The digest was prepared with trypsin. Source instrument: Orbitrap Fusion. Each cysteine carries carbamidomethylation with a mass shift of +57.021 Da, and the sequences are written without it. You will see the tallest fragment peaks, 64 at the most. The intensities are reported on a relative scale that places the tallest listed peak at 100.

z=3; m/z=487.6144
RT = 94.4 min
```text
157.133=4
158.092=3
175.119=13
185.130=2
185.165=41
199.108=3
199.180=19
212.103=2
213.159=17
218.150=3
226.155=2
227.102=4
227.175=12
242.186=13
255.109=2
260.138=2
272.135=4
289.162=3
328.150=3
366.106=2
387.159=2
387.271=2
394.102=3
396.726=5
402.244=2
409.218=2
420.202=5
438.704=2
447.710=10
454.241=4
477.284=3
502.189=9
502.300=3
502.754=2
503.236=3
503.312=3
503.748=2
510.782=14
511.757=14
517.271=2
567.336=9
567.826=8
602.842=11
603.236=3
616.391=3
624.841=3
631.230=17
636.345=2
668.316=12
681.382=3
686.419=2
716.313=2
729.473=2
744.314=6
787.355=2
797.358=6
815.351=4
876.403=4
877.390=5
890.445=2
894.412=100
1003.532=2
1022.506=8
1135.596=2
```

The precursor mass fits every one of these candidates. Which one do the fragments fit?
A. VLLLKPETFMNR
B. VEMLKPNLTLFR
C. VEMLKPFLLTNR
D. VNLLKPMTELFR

Choose A, VLLLKPETFMNR.

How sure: very high
Annotation: y1 (175.119) | y2 (289.162) | y3 (420.202) | y5 (668.316) | y6 (797.358) | y7 (894.412) | y7(2+) (447.710) | y8 (1022.506) | y8(2+) (511.757) | y9 (1135.596) | y10(2+) (624.841) | y11(2+) (681.382) | b2 (213.159) | y1-17 (158.092) | y2-17 (272.135) | y7-18 (876.403) | y7-17 (877.390) | y7-18(2+) (438.704) | y8-18(2+) (502.754) | a2 (185.165) | internal PE-28 (199.108) | internal LL-28 (199.180) | internal KP (226.155) | internal PE (227.102) | internal LL (227.175) | internal LK (242.186) | internal PET (328.150)